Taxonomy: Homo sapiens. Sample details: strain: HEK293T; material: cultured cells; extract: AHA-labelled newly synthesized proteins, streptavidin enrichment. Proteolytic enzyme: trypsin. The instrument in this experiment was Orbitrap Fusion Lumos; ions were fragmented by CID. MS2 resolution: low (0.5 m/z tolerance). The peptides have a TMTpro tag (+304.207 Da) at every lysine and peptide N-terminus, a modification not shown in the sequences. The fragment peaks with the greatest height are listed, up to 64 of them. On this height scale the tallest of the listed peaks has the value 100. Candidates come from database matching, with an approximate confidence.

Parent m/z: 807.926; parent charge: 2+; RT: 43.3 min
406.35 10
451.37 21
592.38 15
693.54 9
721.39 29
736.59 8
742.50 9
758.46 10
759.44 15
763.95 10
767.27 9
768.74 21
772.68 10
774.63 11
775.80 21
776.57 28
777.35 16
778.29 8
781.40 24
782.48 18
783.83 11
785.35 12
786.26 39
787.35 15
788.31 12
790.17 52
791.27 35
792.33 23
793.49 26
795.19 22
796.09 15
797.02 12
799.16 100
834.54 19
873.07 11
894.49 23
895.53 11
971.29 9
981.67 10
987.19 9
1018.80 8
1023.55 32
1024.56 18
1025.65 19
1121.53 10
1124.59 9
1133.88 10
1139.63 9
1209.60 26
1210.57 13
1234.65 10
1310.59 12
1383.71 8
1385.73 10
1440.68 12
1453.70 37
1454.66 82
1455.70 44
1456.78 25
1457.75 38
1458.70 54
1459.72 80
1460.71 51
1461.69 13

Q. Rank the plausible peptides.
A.
1) TGEEIFGTIGMR (99%)

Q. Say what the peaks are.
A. parent-18^2+ (799.16); y9 (1023.55); b4 (721.39); y11 (1209.60); y7 (781.40); y8 (894.49); b5 (834.54); y9 M+1 (1024.56); b3 (592.38); y11 M+1 (1210.57); b11 (1440.68); y8 M+1 (895.53); b1 (406.35); b9-18 (1234.65); b6 (981.67); b8-18 (1121.53); b8 (1139.63)